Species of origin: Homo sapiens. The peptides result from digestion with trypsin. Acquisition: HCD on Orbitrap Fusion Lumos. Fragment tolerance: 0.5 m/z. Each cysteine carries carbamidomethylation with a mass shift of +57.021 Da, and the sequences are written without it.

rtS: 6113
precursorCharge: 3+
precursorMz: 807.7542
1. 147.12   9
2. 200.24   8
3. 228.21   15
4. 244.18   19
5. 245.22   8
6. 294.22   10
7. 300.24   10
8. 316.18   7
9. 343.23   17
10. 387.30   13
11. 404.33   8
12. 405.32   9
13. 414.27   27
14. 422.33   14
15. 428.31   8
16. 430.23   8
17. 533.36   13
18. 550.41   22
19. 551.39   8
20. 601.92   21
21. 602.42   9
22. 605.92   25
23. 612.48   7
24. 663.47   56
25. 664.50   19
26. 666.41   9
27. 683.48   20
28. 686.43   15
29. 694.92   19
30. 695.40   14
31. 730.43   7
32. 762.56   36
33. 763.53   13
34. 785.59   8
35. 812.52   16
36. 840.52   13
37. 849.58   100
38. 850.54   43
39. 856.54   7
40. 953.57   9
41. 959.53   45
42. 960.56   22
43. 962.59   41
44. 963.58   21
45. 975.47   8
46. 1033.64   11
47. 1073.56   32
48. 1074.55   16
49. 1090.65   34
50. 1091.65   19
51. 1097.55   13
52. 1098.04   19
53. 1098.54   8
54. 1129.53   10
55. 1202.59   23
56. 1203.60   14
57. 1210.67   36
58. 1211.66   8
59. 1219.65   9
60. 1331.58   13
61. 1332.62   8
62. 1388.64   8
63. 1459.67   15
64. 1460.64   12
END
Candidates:
1. [Carbamyl]-AIDALREFNEEGALSVLQQFK (prob. 0.75)
Observed mass: 2420.241 Da
What each peak is:
849.58  y7
663.47  y5
959.53  b8
850.54  y7 iso1
962.59  y8
762.56  y6
1090.65  y10
1073.56  b9
414.27  b4
1202.59  b10
550.41  y4
960.56  b8 iso1
963.58  y8 iso1
683.48  b6
1091.65  y10 iso1
1098.04  y19 2+
664.50  y5 iso1
694.92  b12 2+
343.23  b3
812.52  b7
1074.55  b9 iso1
228.21  b2
1459.67  b13
422.33  y3
1203.60  b10 iso1
1331.58  b11
763.53  y6 iso1
533.36  y4-NH3
1460.64  b13 iso1
1033.64  y9
294.22  y2
405.32  y3-NH3
1219.65  y11
147.12  y1
666.41  b11 2+ or b6-NH3
1388.64  b12
404.33  y3-H2O
200.24  a2
551.39  y4 iso1
1332.62  b11 iso1
730.43  b13 2+